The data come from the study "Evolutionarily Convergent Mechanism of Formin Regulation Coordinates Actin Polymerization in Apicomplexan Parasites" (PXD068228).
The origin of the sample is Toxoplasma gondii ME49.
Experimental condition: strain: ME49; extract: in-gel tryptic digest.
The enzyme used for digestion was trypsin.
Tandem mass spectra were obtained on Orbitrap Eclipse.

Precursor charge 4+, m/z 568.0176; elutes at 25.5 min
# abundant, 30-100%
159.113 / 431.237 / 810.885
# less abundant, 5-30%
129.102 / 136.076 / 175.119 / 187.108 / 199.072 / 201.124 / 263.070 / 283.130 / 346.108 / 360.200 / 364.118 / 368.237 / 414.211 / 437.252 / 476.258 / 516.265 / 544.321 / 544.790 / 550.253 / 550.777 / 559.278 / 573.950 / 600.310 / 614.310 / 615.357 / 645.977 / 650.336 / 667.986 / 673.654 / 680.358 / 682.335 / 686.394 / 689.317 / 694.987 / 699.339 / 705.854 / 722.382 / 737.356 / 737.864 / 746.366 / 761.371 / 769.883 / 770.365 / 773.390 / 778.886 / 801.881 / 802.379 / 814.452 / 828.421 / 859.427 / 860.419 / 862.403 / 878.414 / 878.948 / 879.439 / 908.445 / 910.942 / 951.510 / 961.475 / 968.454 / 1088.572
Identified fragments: a2 (159.113); y1 (175.119); b2 (187.108); int. TV (201.124); int. M[+15.9949]D (263.070); int. M[+15.9949]DT-H2O (346.108); y3 (360.200); int. M[+15.9949]DT (364.118); y4-NH3 (414.211); y4 (431.237); y9++ (476.258); y5 (544.321); y10++ (544.790); y15+++ (573.950); y11-NH3++ (600.310); y6 (615.357); y17+++ (645.977); y12-CH4SO++ (650.336); y12++ (682.335); y7 (686.394); y18+++ (694.987); y13++ (746.366); y14-CH4SO++ (778.886); y14-H2O++ (801.881); y14-NH3++ (802.379); y14++ (810.885); y8 (814.452); y15-CH4SO++ (828.421); y15++ (860.419); y16-CH4SO++ (878.948); y16++ (910.942); y9 (951.510); y17++ (968.454); y10 (1088.572)
Rank 1: SVM[+15.9949]DTVEQM[+15.9949]QHHQAAIAANR (confidence 0.99)
Mods: oxidation on M3 and oxidation on M9
Precursor error: +1.6 ppm
Matched intensity: 66%
Cleavages seen: 16 of 19
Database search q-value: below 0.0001
Protein: Uncharacterized protein (TGME49_236950, A0A125YVX5)
Protein positions: 13-32
Species: Toxoplasma gondii
Order not shown by the fragments: S1-V2, M9-Q10, A18-N19